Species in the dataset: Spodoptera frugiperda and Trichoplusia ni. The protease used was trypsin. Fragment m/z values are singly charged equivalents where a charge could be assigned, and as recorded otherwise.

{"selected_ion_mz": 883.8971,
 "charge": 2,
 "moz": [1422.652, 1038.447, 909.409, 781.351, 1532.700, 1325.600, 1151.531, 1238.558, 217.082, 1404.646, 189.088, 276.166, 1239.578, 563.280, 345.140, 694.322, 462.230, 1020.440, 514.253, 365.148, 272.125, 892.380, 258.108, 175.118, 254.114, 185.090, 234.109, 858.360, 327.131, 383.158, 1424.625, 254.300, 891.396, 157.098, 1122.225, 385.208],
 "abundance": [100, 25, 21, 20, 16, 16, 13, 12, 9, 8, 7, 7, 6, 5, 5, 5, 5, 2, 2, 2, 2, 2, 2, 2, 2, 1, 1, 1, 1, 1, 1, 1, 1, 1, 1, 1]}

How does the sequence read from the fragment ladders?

The precursor has m/z 883.8971 and charge 2+, which gives a neutral mass of 1765.780 Da.

y ions, from the C-terminus, starting at water plus a proton (19.018):
y1 175.118: +156.100 = R
y2 276.166: +101.048 = T
y? 462.230: +186.064 = a gap consistent with W, or A + D, or E + G
y? 563.280: +101.050 = T
y? 694.322: +131.042 = M
y? 781.351: +87.029 = S
y? 909.409: +128.058 = Q
y? 1038.447: +129.038 = E
y? 1151.531: +113.084 = L/I
y? 1238.558: +87.027 = S
y? 1325.600: +87.042 = S
y? 1422.652: +97.052 = P
Step from the last y ion to MH+: 344.13 = a gap of unknown composition

Reading the b ions from the N-terminus, with a proton (1.007) as the start:
b2 217.082: +216.075 = a gap consistent with D + T, or E + S
b3 345.140: +128.058 = Q

From these steps alone: <gap 216.075>QPSSLEQSMT<gap 186.064>TR. L is written for L/I.

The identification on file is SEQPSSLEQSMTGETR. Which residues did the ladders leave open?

SE weighs 216.075, for the gap of 216.075.
GE weighs 186.064, for the gap of 186.064.
The peptide's calculated mass is 1765.779 Da.

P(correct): 99%
Assignments: 1422.652: y(13); 1038.447: y(9); 909.409: y(8); 781.351: y(7); 1532.700: y(14)-H2O; 1325.600: y(12); 1151.531: y(10); 1238.558: y(11); 217.082: b(2); 1404.646: y(13)-H2O; 189.088: a(2); 276.166: y(2); 563.280: y(5); 345.140: b(3); 694.322: y(6); 462.230: y(4); 1020.440: y(9)-H2O; 514.253: internal PSSLE; 272.125: internal PSS; 892.380: y(8)-NH3; 258.108: internal EQ; 175.118: y(1); 254.114: internal PSS-H2O; 185.090: internal PS; 327.131: b(3)-H2O; 891.396: y(8)-H2O; 157.098: internal PS-CO; 385.208: internal PSSL